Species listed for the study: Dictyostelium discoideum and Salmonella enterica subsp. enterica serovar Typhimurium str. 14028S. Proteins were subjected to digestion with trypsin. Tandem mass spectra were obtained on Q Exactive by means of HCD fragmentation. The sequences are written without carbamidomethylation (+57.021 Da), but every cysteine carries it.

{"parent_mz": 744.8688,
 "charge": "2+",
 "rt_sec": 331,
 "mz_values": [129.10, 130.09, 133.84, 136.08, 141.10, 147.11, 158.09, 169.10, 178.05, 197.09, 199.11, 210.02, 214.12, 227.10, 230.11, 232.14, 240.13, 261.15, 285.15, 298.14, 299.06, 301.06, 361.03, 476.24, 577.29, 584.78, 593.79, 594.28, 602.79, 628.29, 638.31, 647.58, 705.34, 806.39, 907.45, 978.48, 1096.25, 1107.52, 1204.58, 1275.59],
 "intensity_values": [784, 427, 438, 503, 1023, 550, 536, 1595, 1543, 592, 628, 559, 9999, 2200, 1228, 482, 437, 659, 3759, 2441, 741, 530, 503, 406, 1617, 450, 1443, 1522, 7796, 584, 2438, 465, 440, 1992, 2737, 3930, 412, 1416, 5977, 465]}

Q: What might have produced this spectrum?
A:
#1 VNAPEATTQTTNNK	very strong

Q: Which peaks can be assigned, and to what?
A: 147.11 -> y1 | 261.15 -> y2 | 476.24 -> y4 | 577.29 -> y5 | 705.34 -> y6 | 806.39 -> y7 | 907.45 -> y8 | 978.48 -> y9 | 1107.52 -> y10 | 1204.58 -> y11 | 602.79 -> y11^2 | 1275.59 -> y12 | 638.31 -> y12^2 | 214.12 -> b2 | 285.15 -> b3 | 129.10 -> y1-H2O | 130.09 -> y1-NH3 | 593.79 -> y11-H2O^2 | 594.28 -> y11-NH3^2 | 197.09 -> b2-NH3 | 141.10 -> internal AP-CO | 169.10 -> internal AP | 199.11 -> internal PE-CO | 227.10 -> internal PE | 230.11 -> internal TQ | 298.14 -> internal APE | 628.29 -> internal PEATTQ

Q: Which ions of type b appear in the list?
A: b2 and b3.

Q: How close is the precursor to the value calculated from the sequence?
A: Calculated m/z: 744.8681; error: +1.0 ppm.

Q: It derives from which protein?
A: Integrin beta-like protein E (sibE, Q54JA3, Dictyostelium discoideum), residues 1861 to 1874.